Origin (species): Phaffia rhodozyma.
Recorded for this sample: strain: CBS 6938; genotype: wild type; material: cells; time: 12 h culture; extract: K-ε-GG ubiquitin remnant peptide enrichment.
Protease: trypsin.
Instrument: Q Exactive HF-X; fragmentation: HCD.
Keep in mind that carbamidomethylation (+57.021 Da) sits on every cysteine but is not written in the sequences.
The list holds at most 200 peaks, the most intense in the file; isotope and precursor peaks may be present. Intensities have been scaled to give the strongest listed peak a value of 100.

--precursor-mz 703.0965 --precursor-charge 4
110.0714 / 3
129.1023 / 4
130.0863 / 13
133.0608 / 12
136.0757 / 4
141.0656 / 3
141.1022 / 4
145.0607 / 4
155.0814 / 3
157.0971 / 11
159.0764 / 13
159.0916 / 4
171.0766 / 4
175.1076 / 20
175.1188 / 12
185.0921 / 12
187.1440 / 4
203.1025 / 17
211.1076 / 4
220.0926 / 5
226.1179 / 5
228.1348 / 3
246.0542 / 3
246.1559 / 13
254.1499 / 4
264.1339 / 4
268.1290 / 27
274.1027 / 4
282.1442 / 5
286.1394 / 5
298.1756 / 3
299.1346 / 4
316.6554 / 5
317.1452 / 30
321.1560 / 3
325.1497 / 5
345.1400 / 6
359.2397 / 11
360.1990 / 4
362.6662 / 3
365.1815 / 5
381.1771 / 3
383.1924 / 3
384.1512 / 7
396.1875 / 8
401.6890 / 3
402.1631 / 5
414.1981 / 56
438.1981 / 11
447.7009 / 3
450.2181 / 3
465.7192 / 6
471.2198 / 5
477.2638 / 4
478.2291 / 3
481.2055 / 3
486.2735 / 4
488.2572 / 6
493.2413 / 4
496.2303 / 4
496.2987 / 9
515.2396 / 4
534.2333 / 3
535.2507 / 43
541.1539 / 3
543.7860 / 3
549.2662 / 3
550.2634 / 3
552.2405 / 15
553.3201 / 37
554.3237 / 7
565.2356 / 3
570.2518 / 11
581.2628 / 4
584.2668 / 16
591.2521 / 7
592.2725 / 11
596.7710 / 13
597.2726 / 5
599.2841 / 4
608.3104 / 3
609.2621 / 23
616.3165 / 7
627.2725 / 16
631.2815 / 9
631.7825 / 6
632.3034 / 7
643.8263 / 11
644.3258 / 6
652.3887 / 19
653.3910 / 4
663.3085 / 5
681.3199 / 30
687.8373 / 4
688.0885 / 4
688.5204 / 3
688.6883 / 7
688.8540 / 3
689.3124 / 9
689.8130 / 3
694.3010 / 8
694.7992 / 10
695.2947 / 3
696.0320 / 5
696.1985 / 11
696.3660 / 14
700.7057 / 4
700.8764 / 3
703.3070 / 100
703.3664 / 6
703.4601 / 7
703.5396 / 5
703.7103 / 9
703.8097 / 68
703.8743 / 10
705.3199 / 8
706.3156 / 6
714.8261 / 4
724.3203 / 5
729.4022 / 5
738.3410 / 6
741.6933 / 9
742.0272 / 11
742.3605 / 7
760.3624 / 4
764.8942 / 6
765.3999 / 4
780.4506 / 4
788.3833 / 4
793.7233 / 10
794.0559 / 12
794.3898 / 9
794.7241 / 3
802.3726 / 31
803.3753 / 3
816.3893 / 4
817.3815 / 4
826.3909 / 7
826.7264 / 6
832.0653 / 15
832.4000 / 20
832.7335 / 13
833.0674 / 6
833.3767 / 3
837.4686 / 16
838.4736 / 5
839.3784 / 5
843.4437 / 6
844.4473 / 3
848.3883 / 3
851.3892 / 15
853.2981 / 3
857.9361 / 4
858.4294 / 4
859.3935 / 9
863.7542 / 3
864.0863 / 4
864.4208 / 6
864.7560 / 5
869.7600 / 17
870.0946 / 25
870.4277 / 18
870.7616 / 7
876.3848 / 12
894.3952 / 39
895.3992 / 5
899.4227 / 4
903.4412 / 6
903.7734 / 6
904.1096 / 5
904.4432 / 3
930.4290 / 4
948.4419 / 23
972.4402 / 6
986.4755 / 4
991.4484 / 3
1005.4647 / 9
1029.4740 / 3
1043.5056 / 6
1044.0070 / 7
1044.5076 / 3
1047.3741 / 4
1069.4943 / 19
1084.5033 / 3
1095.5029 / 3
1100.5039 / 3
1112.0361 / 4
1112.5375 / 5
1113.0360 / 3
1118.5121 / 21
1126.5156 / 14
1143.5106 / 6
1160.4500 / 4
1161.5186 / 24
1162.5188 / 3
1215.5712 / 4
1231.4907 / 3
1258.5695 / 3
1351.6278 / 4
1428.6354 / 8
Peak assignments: [(110.0714, "H immonium"), (159.0916, "W immonium"), (175.1076, "a2"), (175.1188, "y1"), (185.0921, "b2-H2O"), (203.1025, "b2"), (298.1756, "b3-H2O"), (360.1990, "y3"), (486.2735, "y8++"), (488.2572, "y4"), (543.7860, "y9++"), (599.2841, "y5-NH3"), (608.3104, "y10++"), (616.3165, "y5"), (643.8263, "y11++"), (644.3258, "y11++ 13C"), (729.4022, "y6"), (741.6933, "y17+++"), (742.0272, "y17+++ 13C"), (742.3605, "y17+++ 13C2"), (764.8942, "y12++"), (765.3999, "y12++ 13C"), (793.7233, "y19+++"), (794.0559, "y19+++ 13C"), (794.3898, "y19+++ 13C2"), (794.7241, "y19+++ 13C3"), (832.0653, "y20+++"), (832.4000, "y20+++ 13C"), (832.7335, "y20+++ 13C2"), (833.0674, "y20+++ 13C3"), (843.4437, "y7"), (844.4473, "y7 13C"), (857.9361, "y13++"), (869.7600, "y21+++"), (870.0946, "y21+++ 13C"), (870.4277, "y21+++ 13C2"), (870.7616, "y21+++ 13C3"), (903.4412, "y22+++"), (903.7734, "y22+++ 13C"), (904.1096, "y22+++ 13C2"), (904.4432, "y22+++ 13C3"), (1043.5056, "y16++"), (1044.0070, "y16++ 13C"), (1044.5076, "y16++ 13C2"), (1095.5029, "b10"), (1112.0361, "y17++"), (1112.5375, "y17++ 13C"), (1113.0360, "y17++ 13C2")]
Call: TTIDGVHNEQWK[GG]AEDKNIQQGQR (75%); or TTIDGVHNEQWKAEDK[GG]NIQQGQR (25%)
From protein: Sugar transporter (A0A0F7SGX7)